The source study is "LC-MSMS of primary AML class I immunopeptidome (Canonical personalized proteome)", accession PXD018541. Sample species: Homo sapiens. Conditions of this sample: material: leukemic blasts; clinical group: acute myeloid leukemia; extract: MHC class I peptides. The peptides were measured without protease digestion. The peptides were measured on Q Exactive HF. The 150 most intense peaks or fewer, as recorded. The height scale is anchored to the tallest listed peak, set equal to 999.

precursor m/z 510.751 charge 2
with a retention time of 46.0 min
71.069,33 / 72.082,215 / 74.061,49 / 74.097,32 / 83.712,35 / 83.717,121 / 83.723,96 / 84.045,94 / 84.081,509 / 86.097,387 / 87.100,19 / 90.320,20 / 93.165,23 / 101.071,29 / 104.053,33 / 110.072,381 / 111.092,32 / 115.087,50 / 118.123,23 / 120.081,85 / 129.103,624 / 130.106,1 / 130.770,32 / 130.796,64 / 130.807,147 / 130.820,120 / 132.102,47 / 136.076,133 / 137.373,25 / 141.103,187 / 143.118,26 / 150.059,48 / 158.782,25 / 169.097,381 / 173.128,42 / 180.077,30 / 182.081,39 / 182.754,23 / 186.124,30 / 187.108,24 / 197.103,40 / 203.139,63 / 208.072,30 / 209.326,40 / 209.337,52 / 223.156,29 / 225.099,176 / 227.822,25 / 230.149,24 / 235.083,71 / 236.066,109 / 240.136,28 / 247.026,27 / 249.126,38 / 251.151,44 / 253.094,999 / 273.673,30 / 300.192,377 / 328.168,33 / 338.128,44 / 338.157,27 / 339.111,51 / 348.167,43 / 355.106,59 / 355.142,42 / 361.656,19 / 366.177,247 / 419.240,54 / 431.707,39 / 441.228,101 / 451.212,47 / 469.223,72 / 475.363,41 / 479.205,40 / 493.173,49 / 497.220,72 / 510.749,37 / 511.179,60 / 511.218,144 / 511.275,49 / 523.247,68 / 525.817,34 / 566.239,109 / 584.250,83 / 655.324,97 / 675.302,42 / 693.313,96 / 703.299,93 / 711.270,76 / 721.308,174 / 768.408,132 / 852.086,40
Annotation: 132.102 -> y1 | 203.139 -> y2 | 300.192 -> y3 | 655.324 -> y6 | 328.168 -> y6++ | 768.408 -> y7 | 253.094 -> b2 | 366.177 -> b3 | 497.220 -> b4 | 584.250 -> b5 | 721.308 -> b6 | 419.240 -> y4-H2O | 235.083 -> b2-H2O | 348.167 -> b3-H2O | 479.205 -> b4-H2O | 566.239 -> b5-H2O | 703.299 -> b6-H2O | 225.099 -> a2 | 469.223 -> a4 | 693.313 -> a6 | 510.749 -> precursor++ | 141.103 -> internal PA-CO | 169.097 -> internal PA | 223.156 -> internal HI-CO | 251.151 -> internal HI | 86.097 -> imm(L/I) | 104.053 -> imm(M) | 110.072 -> imm(H) | 87.100 -> imm(L/I) isotope
Rank 1: DHIMSHPAL
ID confidence: confident
Also possible: n/a
Modified residues: none | Theoretical neutral mass: 1019.4859 Da | Bond coverage: 7 of 8 | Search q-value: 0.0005 | Residues whose order the peaks leave open: D1-H2